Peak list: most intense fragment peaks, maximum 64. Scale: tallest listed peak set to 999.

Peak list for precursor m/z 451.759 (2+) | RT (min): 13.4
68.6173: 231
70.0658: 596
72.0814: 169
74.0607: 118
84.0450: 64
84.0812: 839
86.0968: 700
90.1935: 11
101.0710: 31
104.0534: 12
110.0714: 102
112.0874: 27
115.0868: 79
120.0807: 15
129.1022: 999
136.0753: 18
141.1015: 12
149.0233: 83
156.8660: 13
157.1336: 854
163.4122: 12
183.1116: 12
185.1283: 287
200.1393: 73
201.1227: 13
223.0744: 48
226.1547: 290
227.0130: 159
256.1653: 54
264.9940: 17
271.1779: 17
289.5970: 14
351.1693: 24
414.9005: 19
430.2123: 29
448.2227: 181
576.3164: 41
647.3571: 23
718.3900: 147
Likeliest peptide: ALAAKPKTC, probability 0.99
Mods: none
Formula: C39H71N11O11S
Theoretical neutral mass: 901.5055 Da
Bonds covered: 6 of 8
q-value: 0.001
Species: Homo sapiens
Residues the ladder does not order: A1-L2, T8-C9
Peak assignments:
70.0658 P immonium
74.0607 T immonium
84.0812 K-NH3 immonium
86.0968 L/I immonium
157.1336 a2
185.1283 b2
200.1393 internal AK
223.0744 y2
226.1547 internal KP
256.1653 b3
271.1779 internal AAK
351.1693 y3
430.2123 y4-H2O
448.2227 y4
576.3164 y5
647.3571 y6
718.3900 y7

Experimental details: The material is from Homo sapiens. Immunopeptidomics study profiling the HLA class I ligandome (peptides presented by HLA class I) of the colorectal cancer cell line HCT15 carrying beta-2-microglobulin (HCT15/b2m). HLA class I complexes were immunoprecipitated with the W6/32 antibody and the eluted peptides analysed by LC-MS/MS; a single run is deposited. Enzyme: none (no digestion step). Mass spectrometer used: Q Exactive.